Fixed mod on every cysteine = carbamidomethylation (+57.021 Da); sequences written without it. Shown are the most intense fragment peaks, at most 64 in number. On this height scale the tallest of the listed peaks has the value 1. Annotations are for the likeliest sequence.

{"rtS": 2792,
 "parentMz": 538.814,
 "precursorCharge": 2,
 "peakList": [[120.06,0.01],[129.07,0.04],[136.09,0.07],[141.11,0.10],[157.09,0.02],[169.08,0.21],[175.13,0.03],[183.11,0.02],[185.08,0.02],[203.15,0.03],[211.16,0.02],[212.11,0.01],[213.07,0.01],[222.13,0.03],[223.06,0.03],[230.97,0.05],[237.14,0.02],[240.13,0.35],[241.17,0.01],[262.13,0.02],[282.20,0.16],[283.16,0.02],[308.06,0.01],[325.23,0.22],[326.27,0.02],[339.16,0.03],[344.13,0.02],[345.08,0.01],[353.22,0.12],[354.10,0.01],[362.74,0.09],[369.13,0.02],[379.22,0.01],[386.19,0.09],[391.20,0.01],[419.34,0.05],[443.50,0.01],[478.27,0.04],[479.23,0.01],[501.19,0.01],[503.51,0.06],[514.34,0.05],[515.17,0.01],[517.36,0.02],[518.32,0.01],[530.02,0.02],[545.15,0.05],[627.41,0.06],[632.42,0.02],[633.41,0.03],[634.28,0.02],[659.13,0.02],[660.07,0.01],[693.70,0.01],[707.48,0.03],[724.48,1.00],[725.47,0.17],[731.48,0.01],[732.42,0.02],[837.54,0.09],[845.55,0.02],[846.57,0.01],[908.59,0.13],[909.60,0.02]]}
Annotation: 141.11 = a2; 169.08 = b2; 175.13 = y1; 222.13 = b3-18; 240.13 = b3; 325.23 = a4; 353.22 = b4; 354.10 = b4 13C; 362.74 = y6^2; 386.19 = y3; 419.34 = y7^2; 503.51 = y9^2; 514.34 = y4; 515.17 = y4 13C; 530.02 = parent-18^2; 627.41 = y5; 707.48 = y6-17; 724.48 = y6; 725.47 = y6 13C; 837.54 = y7; 908.59 = y8; 909.60 = y8 13C
Best hit: APALPLQPNR, probability 99%
Elemental formula: C48H81N15O13
Theoretical neutral mass: 1075.6138 Da
Matched intensity: 74%
Cleavages seen: 8 of 9
Neutral mass: 1075.613 Da

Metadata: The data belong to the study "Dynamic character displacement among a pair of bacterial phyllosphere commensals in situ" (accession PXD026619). The study's record names Rhizobium sp. Leaf68 and Sphingomonas sp. Leaf257. Digested with trypsin. Run on Orbitrap Fusion, fragmented with HCD. MS2 resolution: low (0.5 m/z tolerance).